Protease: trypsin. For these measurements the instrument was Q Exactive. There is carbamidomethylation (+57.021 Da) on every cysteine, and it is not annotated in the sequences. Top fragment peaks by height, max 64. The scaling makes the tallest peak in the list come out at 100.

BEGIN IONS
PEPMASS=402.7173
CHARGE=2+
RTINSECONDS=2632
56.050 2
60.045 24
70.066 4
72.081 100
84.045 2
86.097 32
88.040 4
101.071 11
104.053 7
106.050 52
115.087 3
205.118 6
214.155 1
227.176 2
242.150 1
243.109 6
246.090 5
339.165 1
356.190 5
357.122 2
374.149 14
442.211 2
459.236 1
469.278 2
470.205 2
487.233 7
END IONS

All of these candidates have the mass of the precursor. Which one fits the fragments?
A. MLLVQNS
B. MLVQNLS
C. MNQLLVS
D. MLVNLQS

C (MNQLLVS).

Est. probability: 99%
Labelled peaks:
60.045,Imm-S
72.081,Imm-V
84.045,Imm-Q-NH3
86.097,Imm-L/I
88.040,y1-H2O
101.071,Imm-Q
104.053,Imm-M
106.050,y1
205.118,y2
214.155,internal QL-CO
227.176,internal LL
242.150,internal QL
243.109,internal NQ
246.090,b2
356.190,internal NQL
357.122,b3-NH3
374.149,b3
459.236,a4
469.278,internal NQLL
470.205,b4-NH3
487.233,b4